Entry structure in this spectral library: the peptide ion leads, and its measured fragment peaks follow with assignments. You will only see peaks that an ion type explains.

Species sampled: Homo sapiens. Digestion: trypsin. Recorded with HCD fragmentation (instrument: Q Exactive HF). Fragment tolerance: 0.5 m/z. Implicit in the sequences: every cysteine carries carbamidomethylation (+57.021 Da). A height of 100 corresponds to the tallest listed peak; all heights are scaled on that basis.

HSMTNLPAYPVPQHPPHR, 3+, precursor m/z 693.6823
136.1 53 imm Y
175.2 35 y1
225.2 16 b2
294.1 15 y2-H2O
426.8 29 b8^2
434.6 42 y7^2
506.2 69 y4
571.4 15 b5
643.4 23 y5
666.3 24 b6-H2O
684.3 84 b6
685.3 29 b6 M+1
852.4 48 b8
853.3 19 b8 M+1
868.5 100 y7
869.5 39 y7 M+1
1015.5 16 b9
1064.6 61 y9
1065.5 20 y9 M+1
P(correct): 99%

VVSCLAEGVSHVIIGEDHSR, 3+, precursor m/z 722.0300
171.2 100 a2
175.2 19 y1
199.3 44 b2
399.3 59 y3
400.2 15 y3 M+1
514.2 22 y4
582.2 19 y10^2
625.6 18 y11^2
700.3 49 y6
701.3 22 y6 M+1
703.5 18 y13^2
767.9 16 y14^2
803.6 23 y15^2
813.4 52 y7
814.5 18 y7 M+1
860.0 22 y16^2
926.4 76 y8
927.5 33 y8 M+1
940.2 15 y17^2
983.7 32 y18^2
1025.5 47 y9
1026.6 21 y9 M+1
1162.5 19 y10
1163.5 12 y10 M+1
1249.6 33 y11
1250.6 23 y11 M+1
1405.7 16 y13
P(correct): 99%

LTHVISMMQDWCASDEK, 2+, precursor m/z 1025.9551
129.1 12 y1-H2O
130.1 21 y1-NH3
276.2 13 y2
334.2 62 b3-H2O
352.2 100 b3
353.1 22 b3 M+1
391.1 15 y3
423.3 23 a4
451.3 38 b4
478.2 44 y4
691.3 84 y6-H2O
692.5 19 y6-H2O M+1
709.3 24 y6
895.2 24 y7
896.3 14 y7 M+1
P(correct): 99%

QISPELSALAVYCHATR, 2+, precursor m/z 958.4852
175.1 69 y1
214.1 49 a2
224.1 26 b2-H2O
242.2 44 b2
311.2 49 b3-H2O
484.3 40 y4
651.3 27 b6-NH3
807.4 50 y6
906.4 51 y7
977.5 88 y8
1090.6 52 y9
1091.7 23 y9 M+1
1161.6 65 y10
1230.7 31 y11-H2O
1248.6 100 y11
1249.6 24 y11 M+1
1361.8 31 y12
P(correct): 99%

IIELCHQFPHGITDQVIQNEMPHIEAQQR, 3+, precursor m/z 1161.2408
199.3 28 a2
227.2 28 b2
235.1 30 b4^2
356.2 25 b3
502.3 29 y4
631.2 23 y5
744.5 35 y6
831.3 22 b14^2
881.4 24 y7
894.4 17 b7
895.5 45 b15^2
978.4 100 y8
979.5 29 y8 M+1
1041.6 23 b8
1238.7 17 y10
1352.6 20 y11
1353.6 15 y11 M+1
P(correct): 99%